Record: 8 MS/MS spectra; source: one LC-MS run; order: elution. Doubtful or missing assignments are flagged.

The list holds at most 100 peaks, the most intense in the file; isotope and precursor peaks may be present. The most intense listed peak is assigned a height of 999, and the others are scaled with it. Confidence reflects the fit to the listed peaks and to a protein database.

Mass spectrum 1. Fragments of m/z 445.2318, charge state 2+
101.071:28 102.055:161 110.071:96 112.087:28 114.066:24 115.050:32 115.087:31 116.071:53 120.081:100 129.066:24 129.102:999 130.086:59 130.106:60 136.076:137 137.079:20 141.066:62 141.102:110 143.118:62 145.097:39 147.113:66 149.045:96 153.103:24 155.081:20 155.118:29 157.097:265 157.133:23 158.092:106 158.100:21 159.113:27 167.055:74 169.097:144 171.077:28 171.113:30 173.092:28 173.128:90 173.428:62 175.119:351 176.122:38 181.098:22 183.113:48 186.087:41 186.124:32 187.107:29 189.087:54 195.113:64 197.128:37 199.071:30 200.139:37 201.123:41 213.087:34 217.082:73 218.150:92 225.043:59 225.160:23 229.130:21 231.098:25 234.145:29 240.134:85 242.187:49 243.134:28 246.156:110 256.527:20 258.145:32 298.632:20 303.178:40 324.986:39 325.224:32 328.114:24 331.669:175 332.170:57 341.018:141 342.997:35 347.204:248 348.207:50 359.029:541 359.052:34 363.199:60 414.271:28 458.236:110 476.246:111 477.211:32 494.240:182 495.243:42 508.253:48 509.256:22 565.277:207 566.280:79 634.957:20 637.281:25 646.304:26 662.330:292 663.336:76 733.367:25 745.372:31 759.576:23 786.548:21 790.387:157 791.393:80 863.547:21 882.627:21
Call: VGAPAMTSR
Posterior probability: 0.98
Theoretical neutral mass: 888.4487 Da; Backbone bonds with an ion: 7 of 8; Species: Beta vulgaris
Annotated peaks:
112.087,immonium R-NH3
129.102,a_2+
130.106,a_2+ 13C
157.097,b_2+
158.092,y_1-NH3+
158.100,b_2+ 13C
175.119,y_1+
176.122,y_1+ 13C
200.139,a_3+
240.134,int(APA)
331.669,y_6++
332.170,y_6++ 13C
363.199,y_3+
477.211,y_4-NH3+
494.240,y_4+
495.243,y_4+ 13C
565.277,y_5+
566.280,y_5+ 13C
662.330,y_6+
663.336,y_6+ 13C
733.367,y_7+
790.387,y_8+
791.393,y_8+ 13C

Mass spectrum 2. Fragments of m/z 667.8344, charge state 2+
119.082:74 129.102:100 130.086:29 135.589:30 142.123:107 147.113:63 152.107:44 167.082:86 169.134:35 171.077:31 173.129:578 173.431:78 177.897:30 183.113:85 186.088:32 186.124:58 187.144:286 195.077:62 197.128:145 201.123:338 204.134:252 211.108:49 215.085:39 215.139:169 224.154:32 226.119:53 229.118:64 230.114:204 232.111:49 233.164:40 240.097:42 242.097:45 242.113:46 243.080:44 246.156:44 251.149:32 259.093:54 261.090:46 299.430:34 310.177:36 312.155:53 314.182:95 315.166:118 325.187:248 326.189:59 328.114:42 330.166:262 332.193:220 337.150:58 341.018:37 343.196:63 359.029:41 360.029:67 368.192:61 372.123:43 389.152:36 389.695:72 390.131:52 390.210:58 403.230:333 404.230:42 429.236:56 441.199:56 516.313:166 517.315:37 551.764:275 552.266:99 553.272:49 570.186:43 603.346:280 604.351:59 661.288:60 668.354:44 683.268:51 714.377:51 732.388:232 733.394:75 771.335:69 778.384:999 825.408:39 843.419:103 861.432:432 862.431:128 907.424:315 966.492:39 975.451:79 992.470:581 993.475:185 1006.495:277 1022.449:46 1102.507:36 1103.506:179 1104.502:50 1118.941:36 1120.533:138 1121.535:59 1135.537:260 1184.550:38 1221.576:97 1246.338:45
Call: unidentified

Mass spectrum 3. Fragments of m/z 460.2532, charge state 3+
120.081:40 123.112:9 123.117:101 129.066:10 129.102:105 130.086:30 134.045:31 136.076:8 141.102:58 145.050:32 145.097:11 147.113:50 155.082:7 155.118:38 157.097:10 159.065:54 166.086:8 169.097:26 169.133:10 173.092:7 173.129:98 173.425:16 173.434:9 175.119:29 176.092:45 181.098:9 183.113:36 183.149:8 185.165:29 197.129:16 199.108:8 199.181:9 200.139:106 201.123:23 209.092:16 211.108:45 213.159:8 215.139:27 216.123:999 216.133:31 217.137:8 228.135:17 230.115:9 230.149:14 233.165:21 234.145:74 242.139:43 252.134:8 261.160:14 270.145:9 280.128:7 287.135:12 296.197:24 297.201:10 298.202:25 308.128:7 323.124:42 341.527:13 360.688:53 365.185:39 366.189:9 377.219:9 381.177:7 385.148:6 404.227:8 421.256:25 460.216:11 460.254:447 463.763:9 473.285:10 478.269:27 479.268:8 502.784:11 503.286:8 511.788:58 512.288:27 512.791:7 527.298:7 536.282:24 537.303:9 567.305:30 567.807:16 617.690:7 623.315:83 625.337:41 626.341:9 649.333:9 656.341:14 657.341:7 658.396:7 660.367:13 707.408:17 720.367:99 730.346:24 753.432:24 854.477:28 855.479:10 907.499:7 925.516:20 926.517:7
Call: NIEPATKFLMSK
Posterior probability: 0.99
Theoretical neutral mass: 1377.7326 Da; Backbone bonds with an ion: 10 of 11; Species: Beta vulgaris
Annotated peaks:
120.081,immonium F
129.102,y_1-H2O+
130.086,y_1-NH3+
147.113,y_1+
200.139,a_2+
211.108,b_2-NH3+
216.133,y_2-H2O+
217.137,y_2-H2O+ 13C
228.135,b_2+
234.145,y_2+
252.134,int(PAT-H2O)
270.145,int(PAT)
341.527,y_9+++
365.185,y_3+
366.189,y_3+ 13C
377.219,y_6++
460.254,prec+++
478.269,y_4+
479.268,y_4+ 13C
502.784,y_9-H2O++
503.286,y_9-H2O++ 13C
511.788,y_9++
512.288,y_9++ 13C
512.791,y_9++ 13C2
567.305,y_10-H2O++
567.807,y_10-H2O++ 13C
625.337,y_5+
626.341,y_5+ 13C
658.396,int(PATKFL)
753.432,y_6+
854.477,y_7+
855.479,y_7+ 13C
907.499,y_8-H2O+
925.516,y_8+
926.517,y_8+ 13C

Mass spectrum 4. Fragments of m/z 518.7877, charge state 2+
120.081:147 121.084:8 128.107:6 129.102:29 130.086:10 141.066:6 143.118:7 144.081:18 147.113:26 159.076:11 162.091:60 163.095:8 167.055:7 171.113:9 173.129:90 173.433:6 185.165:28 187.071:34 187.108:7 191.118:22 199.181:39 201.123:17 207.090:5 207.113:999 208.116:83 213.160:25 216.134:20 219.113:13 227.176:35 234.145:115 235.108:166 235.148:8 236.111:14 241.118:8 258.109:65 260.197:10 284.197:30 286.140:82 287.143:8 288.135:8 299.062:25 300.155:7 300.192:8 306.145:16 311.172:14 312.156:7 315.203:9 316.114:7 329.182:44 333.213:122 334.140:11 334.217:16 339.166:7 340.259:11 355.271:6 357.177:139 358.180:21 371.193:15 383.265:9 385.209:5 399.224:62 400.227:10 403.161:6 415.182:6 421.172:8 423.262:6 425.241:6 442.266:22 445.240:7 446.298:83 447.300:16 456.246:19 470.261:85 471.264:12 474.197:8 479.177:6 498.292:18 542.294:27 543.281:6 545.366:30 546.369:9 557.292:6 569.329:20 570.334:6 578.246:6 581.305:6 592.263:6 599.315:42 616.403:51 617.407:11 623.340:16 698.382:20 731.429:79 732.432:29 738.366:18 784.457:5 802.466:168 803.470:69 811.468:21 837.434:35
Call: unknown

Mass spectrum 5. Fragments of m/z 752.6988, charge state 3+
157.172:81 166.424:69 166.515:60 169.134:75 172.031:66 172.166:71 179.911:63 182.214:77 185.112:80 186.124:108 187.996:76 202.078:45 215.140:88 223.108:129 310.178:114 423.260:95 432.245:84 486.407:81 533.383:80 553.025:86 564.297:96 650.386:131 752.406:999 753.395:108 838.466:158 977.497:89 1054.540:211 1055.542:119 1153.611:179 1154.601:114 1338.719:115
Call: YSQDNFYGKVDTSTGGLLYK
Posterior probability: 0.90
Theoretical neutral mass: 2255.0746 Da; Backbone bonds with an ion: 7 of 19; Species: Beta vulgaris
Annotated peaks:
186.124,int(GK)
223.108,a_2+
310.178,y_2+
423.260,y_3+
650.386,y_6+
838.466,y_8+
1054.540,y_10+
1055.542,y_10+ 13C
1153.611,y_11+
1338.719,y_13+

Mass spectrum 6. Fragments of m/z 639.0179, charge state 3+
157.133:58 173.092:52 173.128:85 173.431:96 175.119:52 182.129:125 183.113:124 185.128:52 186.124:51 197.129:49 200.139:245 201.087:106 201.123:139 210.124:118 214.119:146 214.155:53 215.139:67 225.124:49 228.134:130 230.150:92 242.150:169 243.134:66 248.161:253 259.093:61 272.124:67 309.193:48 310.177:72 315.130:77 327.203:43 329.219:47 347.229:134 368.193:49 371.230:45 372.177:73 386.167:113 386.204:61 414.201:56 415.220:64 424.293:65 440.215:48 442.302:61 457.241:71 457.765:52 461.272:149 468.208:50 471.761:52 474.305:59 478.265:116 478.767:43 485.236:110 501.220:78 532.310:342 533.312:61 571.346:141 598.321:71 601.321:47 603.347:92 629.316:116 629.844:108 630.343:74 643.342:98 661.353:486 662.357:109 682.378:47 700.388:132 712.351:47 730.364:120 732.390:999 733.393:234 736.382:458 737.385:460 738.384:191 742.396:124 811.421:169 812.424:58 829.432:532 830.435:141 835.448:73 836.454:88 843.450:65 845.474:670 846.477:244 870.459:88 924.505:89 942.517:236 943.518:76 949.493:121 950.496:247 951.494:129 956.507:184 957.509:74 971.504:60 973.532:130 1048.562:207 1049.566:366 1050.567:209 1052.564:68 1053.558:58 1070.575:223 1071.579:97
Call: not identified

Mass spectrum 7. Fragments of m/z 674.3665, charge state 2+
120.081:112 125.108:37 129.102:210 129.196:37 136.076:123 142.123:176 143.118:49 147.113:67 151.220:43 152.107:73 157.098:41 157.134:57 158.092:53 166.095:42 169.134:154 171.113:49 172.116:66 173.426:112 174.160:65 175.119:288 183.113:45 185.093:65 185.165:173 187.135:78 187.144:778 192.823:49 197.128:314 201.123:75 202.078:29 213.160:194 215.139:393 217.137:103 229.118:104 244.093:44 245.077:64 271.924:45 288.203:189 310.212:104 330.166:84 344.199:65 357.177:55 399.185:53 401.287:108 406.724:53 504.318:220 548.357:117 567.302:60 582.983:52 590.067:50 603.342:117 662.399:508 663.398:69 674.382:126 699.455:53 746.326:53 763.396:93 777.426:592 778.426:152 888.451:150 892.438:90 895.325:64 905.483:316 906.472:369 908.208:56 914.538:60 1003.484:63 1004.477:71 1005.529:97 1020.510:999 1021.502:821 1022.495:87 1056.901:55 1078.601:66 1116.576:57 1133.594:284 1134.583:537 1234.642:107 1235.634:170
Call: unassigned

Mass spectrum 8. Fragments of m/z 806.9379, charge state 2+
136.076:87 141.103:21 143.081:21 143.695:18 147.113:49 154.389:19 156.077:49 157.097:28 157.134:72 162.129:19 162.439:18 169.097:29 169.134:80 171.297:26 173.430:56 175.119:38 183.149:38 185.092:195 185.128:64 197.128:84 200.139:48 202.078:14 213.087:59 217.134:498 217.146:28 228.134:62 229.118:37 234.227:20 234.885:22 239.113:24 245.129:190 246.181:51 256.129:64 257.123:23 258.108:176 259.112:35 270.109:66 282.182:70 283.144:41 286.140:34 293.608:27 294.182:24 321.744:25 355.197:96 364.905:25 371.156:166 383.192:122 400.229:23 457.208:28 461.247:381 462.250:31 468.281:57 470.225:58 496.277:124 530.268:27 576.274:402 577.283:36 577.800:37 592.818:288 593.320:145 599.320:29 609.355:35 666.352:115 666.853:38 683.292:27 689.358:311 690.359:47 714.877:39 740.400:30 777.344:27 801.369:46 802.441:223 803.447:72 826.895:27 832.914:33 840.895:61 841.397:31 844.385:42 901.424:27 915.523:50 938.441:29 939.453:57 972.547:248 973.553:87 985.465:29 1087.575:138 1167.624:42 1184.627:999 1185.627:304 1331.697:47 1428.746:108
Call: no confident match

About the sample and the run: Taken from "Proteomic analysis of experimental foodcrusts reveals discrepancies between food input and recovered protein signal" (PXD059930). Proteins were cut into peptides with trypsin. Instrument and fragmentation method: Orbitrap Fusion, HCD.